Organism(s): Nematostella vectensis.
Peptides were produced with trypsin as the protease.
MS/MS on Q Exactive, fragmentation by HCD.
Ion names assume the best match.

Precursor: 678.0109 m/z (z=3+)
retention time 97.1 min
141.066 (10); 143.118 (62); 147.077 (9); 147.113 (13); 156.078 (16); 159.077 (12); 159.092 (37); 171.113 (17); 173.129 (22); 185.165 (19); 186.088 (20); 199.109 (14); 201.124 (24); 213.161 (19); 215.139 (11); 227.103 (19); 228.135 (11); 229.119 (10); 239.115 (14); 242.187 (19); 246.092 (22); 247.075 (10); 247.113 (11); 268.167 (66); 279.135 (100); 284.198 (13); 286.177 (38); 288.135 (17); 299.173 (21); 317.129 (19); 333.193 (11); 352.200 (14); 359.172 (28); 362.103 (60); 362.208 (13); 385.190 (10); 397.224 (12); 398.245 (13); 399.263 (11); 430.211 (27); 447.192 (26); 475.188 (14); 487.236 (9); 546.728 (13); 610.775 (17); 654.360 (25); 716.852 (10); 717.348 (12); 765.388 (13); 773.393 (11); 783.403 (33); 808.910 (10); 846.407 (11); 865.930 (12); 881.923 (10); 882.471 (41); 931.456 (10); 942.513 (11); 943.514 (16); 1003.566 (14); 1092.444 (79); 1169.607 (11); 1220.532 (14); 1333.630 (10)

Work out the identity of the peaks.
147.11 is y1 +K | 333.19 is y2 +W | 1092.44 is y9 | 546.73 is y9^2 | 1220.53 is y10 +K | 610.78 is y10^2 | 1333.63 is y11 +I | 716.85 is y12^2 +V | 773.39 is y13^2 +I | 808.91 is y14^2 +A | 865.93 is y15^2 +N | 931.46 is y16^2 +M | 171.11 is b2 +GL | 487.24 is b5 +MNA | 143.12 is a2 | 284.20 is AIV internal | 299.17 is NAI internal | 317.13 is MNA internal | 398.25 is NAIV internal | 430.21 is LMNA internal | 159.09 is imm. W | 717.35 is y12^2 M+1

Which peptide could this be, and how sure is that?
GLMNAIVIKPSDDC[+57.0215]NAWK (99%)

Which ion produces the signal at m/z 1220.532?
Peak at m/z 1220.532, assigned y10: the last 10 residues (KPSDDCNAWK), charge 1+.